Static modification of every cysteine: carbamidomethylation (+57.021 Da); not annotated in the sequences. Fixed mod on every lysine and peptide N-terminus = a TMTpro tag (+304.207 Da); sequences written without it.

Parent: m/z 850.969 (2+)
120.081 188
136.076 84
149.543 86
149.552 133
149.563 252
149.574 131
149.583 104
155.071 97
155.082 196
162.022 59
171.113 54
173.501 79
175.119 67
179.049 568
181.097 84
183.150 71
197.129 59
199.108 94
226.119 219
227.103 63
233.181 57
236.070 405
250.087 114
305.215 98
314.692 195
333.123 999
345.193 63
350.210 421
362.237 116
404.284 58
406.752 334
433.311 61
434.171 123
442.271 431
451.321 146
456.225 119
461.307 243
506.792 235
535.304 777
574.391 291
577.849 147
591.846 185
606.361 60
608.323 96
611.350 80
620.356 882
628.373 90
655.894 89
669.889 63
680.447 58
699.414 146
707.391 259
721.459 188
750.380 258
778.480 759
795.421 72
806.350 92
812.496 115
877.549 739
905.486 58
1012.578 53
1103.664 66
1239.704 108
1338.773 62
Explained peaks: 179.049 [y1] | 250.087 [y2] | 404.284 [b1] | 628.373 [b3] | 699.414 [b4] | 812.496 [b5] | 1012.578 [b7] | 506.792 [b7²⁺] | 535.304 [b8²⁺] | 591.846 [b9²⁺] | 1239.704 [b10] | 620.356 [b10²⁺] | 1338.773 [b11] | 669.889 [b11²⁺] | 611.350 [b10-H2O²⁺] | 305.215 [cleaved tag]
Match: VSHALAEGLGVIAC 99%
Modifications: only the fixed ones
Chemical formula: C68[13C]7H126N18[15N]2O22S
Monoisotopic mass: 1699.9252 Da
Matched intensity: 29%
Source protein: Triosephosphate isomerase (Tpi1, P17751)
Protein positions: 114-127
Organism: Mus musculus
Observed mass: 1699.923 Da
Residues the ladder does not order: S2-H3, A6-E7

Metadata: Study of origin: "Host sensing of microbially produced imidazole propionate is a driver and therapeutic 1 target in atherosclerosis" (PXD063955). Sample origin: Mus musculus. Enzymatic digestion was performed using trypsin. The instrument in this experiment was Orbitrap Fusion; ions were fragmented by HCD.